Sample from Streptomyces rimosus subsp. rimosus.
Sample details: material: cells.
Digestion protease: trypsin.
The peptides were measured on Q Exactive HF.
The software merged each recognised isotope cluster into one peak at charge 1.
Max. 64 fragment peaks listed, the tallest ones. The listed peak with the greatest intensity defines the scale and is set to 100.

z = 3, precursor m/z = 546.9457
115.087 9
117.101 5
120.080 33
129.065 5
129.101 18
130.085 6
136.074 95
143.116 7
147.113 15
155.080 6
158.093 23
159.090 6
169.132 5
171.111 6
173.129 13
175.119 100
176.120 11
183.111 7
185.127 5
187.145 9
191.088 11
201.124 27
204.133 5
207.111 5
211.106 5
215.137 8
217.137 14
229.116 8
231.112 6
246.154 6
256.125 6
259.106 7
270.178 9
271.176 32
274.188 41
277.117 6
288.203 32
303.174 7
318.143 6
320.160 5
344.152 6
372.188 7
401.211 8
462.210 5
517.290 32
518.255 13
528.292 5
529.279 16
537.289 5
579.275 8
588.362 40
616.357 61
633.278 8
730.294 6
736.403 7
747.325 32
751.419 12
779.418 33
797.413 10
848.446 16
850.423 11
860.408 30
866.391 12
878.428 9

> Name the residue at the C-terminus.
R = arginine.

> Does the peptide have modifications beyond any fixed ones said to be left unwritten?
No, nothing to report.

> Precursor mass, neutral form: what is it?
1637.815 Da, found by subtracting 1.00728 from the m/z and multiplying the difference by 3.

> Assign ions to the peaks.
175.119 (y1+ +R) | 274.188 (y2+ +V) | 518.255 (y4+ +ED) | 633.278 (y5+ +D) | 747.325 (y6+ +N) | 860.408 (y7+ +L) | 517.290 (b4+) | 616.357 (b5+ +V) | 779.418 (b6+ +Y) | 158.093 (y1-NH3+) | 372.188 (y3-NH3+) | 730.294 (y6-NH3+) | 588.362 (a5+) | 751.419 (a6+) | 120.080 (immonium F) | 136.074 (immonium Y)

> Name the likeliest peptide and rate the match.
  RFVNVYLNDEDVR: 0.99

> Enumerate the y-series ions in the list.
y1, y2, y4, y5, y6 and y7.

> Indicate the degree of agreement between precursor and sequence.
The mass error is -0.5 ppm, as the calculated m/z is 546.9460.

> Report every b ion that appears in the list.
b4, b5 and b6.